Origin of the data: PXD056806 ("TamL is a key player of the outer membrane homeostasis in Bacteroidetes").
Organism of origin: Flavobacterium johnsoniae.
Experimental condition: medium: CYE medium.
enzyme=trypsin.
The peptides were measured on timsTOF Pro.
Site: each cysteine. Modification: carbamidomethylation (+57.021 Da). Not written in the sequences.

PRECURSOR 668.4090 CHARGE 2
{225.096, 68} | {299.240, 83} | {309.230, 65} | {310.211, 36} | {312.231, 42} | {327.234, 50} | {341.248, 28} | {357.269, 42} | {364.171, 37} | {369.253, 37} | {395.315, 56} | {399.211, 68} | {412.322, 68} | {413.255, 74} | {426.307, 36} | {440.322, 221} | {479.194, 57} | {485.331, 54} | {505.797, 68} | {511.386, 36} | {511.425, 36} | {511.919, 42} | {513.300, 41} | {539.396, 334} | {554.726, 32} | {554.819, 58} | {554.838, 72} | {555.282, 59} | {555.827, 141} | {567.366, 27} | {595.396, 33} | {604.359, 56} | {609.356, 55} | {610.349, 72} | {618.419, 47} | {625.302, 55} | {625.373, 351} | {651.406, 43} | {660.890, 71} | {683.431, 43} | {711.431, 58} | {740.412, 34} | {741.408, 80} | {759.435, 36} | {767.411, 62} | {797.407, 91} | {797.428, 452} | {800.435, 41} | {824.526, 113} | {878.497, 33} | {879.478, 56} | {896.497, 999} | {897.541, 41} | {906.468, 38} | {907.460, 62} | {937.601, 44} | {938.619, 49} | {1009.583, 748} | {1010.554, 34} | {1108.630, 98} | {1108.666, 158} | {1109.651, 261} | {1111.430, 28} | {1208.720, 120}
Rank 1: KVVIVGDILHSR
Estimated probability: 0.99
Molecular formula: C60H106N18O16 | Error: +0.0 ppm | Intensity explained: 61% | Backbone bonds with an ion: 9 of 11 | Taxon: Flavobacterium johnsoniae | Residues whose order the peaks leave open: H10-R12
Peaks accounted for:
- 225.096: internal-HS
- 299.240: a3+
- 309.230: b3-H2O+
- 310.211: b3-NH3+
- 327.234: b3+
- 399.211: y3+
- 440.322: b4+
- 539.396: b5+
- 554.819: y10++
- 604.359: y11++
- 625.373: y5+
- 711.431: b7+
- 740.412: y6+
- 797.428: y7+
- 824.526: b8+
- 878.497: y8-H2O+
- 879.478: y8-NH3+
- 896.497: y8+
- 937.601: b9+
- 1009.583: y9+
- 1108.630: y10+